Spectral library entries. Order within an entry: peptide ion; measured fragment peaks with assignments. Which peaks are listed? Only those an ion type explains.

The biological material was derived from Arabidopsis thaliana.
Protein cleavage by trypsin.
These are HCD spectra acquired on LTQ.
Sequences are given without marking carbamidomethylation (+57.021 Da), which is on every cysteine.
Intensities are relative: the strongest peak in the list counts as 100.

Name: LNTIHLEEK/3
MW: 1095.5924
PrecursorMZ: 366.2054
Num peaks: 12
102.055 16 imm. E
110.071 47 imm. H
129.102 100 y1-H2O
130.067 10 y2-NH3^2+
130.086 41 y1-NH3
147.113 68 y1
258.145 20 y2-H2O
276.154 12 y2
328.174 14 y5^2+
483.750 13 y8-NH3^2+
518.281 17 y4
655.339 30 y5
Est. probability: 95%

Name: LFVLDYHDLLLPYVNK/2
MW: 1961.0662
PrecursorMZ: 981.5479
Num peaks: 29
110.071 5 imm. H
120.081 23 imm. F
129.102 39 y1-H2O
130.086 7 y1-NH3
136.076 15 imm. Y
147.113 12 y1
201.124 5 internal-LD-CO
229.118 12 internal-LD
233.128 12 internal-PY-CO
233.165 24 a2
235.144 8 internal-YV-CO
244.129 10 y2-NH3
261.124 23 internal-PY
261.158 100 b2
263.139 13 internal-YV
328.188 7 internal-VLD
360.229 38 b3
474.233 7 internal-PYVN
523.289 6 y4
588.341 5 b5
603.316 6 y5-NH3
620.340 68 y5
733.428 14 y6
1003.488 12 b8
1074.618 6 y9
1116.572 17 b9
1211.675 10 y10
1229.654 25 b10
1342.740 21 b11
Est. probability: 90%

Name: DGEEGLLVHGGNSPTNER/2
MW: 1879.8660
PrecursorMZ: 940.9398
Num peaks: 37
110.071 6 imm. H
175.119 22 y1
284.197 4 internal-GLL
302.098 12 b3
304.160 4 y2
316.113 5 internal-GEE
431.140 5 b4
470.151 5 b5-H2O
488.163 13 b5
534.742 31 y10^2+
573.250 11 a6
583.234 14 b6-H2O
584.276 5 y11^2+
584.782 6 y11^2+ 13C
601.244 33 b6
616.300 17 y5
640.820 13 y12^2+
696.314 9 b7-H2O
697.358 11 y13^2+
703.337 9 y6
714.329 30 b7
725.871 20 y14^2+
790.390 12 y15^2+
813.389 10 b8
874.406 16 y8
883.424 32 y17^2+
931.421 83 y9
931.936 19 p-H2O^2+
950.452 22 b9
1007.484 6 b10
1051.457 5 y10-NH3
1068.479 100 y10
1167.547 48 y11
1178.535 4 b12
1280.634 19 y12
1450.735 5 y14
1560.679 17 b16-NH3
Est. probability: 99%

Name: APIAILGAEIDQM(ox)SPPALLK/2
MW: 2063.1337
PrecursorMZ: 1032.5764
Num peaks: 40
129.102 8 y1-H2O
130.086 6 y1-NH3
141.102 11 a2
147.113 16 y1
169.097 23 b2
183.149 19 internal-PI-CO
185.129 8 internal-IA
211.144 16 internal-PI
242.150 6 internal-LGA
260.197 11 y2
264.171 6 b3-H2O
266.150 6 internal-PPA
282.181 61 b3
298.212 8 internal-IAI
325.223 15 a4
353.218 100 b4
373.281 12 y3
379.235 7 internal-PPAL
395.265 32 internal-PIAI
438.308 40 a5
466.303 69 b5
492.318 7 internal-PPALL
508.350 13 internal-PIAIL
541.372 6 y5
551.393 13 a6
579.387 21 b6
636.414 10 b7
638.424 54 y6
707.446 10 b8
725.457 14 y7
836.489 11 b9
1000.555 7 y9
1115.578 13 y10
1228.660 10 y11
1357.707 11 y12
1421.761 16 y14-CH4SO
1428.739 8 y13
1485.764 31 y14
1534.857 8 y15-CH4SO
1598.845 16 y15
Est. probability: 99%

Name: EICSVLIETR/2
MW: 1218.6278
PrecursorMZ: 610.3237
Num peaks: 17
102.055 17 a1
133.043 59 imm. C(cam)
175.119 30 y1
215.139 100 a2
225.122 18 b2-H2O
243.133 19 b2
276.166 39 y2
329.126 13 internal-CSV-H2O
347.136 10 internal-CSV
385.152 26 b3-H2O
405.208 35 y3
472.181 9 b4-H2O
518.292 44 y4
631.376 88 y5
730.445 28 y6
817.477 52 y7
977.505 51 y8
Est. probability: 99%

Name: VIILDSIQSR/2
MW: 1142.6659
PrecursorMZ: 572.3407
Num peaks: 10
101.071 19 imm. Q
175.119 23 y1
185.164 100 a2
213.159 81 b2
262.152 11 y2
326.243 20 b3
590.322 32 y5
705.351 49 y6
818.434 46 y7
931.519 58 y8
Est. probability: 99%